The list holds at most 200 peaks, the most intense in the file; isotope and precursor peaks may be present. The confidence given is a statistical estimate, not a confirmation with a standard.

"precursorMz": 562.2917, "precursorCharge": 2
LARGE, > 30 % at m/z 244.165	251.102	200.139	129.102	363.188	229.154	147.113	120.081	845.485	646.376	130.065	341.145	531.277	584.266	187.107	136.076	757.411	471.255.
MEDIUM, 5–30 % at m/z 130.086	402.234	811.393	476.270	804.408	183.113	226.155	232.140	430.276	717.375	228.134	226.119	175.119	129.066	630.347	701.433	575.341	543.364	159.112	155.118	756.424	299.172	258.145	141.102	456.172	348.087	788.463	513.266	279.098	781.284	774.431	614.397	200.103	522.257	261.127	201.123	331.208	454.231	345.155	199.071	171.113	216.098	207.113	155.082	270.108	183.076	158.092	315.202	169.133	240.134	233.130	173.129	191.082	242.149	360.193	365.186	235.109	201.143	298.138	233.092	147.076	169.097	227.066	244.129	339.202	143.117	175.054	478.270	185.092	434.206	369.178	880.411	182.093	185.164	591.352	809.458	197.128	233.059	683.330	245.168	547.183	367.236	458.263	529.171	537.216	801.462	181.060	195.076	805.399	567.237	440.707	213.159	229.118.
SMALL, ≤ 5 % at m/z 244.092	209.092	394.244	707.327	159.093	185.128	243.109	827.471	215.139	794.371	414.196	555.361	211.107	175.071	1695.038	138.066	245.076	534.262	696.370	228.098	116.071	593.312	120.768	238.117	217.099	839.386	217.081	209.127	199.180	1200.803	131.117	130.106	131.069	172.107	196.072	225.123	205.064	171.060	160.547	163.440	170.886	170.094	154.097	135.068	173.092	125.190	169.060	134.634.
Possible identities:
#1 DYGSSAIVVGR	0.99
Monoisotopic mass: 1122.5669 Da | Precursor error: +1.7 ppm | Explained intensity: 16% | Bond coverage: 9 of 10 | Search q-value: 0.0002 | Order not shown by the fragments: D1-Y2
Ion assignments: y1 175.119, y2 232.140, y3 331.208, y4 430.276, y5 543.364, y6 614.397, y7 701.433, y8 788.463, y9 845.485, b2 279.098, y1-NH3 158.092, y9-H2O 827.471, a2 251.102, immonium Y 136.076
Likely also present: FSQACEDVSSVESAPK/3 at m/z 561.92, with y1 147.113, b2 235.109, y2 244.165, y3 315.202, y4 402.234, b4 434.206, y5 531.277, b5 537.216, y6 630.347, y7 717.375, b7 781.284, y8 804.408

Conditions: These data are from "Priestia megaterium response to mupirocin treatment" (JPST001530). The sample was obtained from Priestia megaterium NBRC 15308 = ATCC 14581. The study examines the expression of two isoleucyl-tRNA synthetase genes (ileS1, constitutive; ileS2, stress-induced and conferring mupirocin resistance) in Priestia megaterium. Cells were grown under control conditions and with mupirocin, and their proteomes were analysed. Experimental condition: strain: NBRC 15308 (ATCC 14581). Digestion was done with trypsin. Note that the instrument was Q Exactive.